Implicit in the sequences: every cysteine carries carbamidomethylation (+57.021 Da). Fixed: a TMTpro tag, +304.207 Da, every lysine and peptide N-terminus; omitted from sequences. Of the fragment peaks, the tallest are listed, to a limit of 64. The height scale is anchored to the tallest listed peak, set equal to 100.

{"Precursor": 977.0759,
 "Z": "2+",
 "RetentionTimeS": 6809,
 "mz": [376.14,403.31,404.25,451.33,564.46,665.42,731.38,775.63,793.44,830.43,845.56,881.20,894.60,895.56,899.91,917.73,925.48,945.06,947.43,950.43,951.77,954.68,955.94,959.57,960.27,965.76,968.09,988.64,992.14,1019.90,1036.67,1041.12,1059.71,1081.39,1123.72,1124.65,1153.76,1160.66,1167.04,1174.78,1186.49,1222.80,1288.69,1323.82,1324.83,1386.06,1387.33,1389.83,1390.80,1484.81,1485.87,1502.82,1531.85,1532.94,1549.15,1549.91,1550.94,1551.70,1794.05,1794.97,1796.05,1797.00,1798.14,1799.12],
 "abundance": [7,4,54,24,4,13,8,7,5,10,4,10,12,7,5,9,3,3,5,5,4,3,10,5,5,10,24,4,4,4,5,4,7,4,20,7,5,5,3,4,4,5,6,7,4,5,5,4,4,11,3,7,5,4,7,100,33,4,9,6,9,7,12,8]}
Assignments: 404.25: b(1), 451.33: y(1), 564.46: y(2), 665.42: y(3), 731.38: b(4), 793.44: y(4), 830.43: b(5), 894.60: y(5), 895.56: y(5) isotope, 917.73: b(6), 965.76: y(6), 968.09: precursor-H2O++, 988.64: b(7), 1036.67: y(7), 1059.71: b(8), 1123.72: y(8), 1124.65: y(8) isotope, 1160.66: b(9), 1222.80: y(9), 1288.69: b(10), 1323.82: y(10), 1324.83: y(10) isotope, 1389.83: b(11), 1390.80: b(11) isotope, 1484.81: b(12)-H2O, 1502.82: b(12), 1531.85: y(12)-H2O, 1549.91: y(12), 1550.94: y(12) isotope
Sequence: VPETVSAATQTIK
Chance of being right: 99%
Modifications: only the fixed ones
Molecular formula: C74[13C]14H151N17[15N]4O27
Error: -3.4 ppm
Matched intensity: 68%
Source protein: TP53-binding protein 1 (TP53BP1, Q12888)
Location: 1163-1175
Observed mass: 1952.137 Da
Residues the ladder does not order: P2-E3

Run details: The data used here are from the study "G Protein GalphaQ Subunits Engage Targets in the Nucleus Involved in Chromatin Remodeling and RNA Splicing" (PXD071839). The material is from Homo sapiens. Sample conditions: strain: HEK293A; material: cells; extract: streptavidin pulldown of biotinylated proteins; multiplexed conditions: Galphaq(Q209L)-TurboID, Galphaq(wild type)-TurboID, TurboID-CaaX control. Digested with trypsin. The peptide ions were fragmented by CID; the mass spectrometer was Orbitrap Fusion. Fragment masses are of low resolution, good to about 0.5 m/z.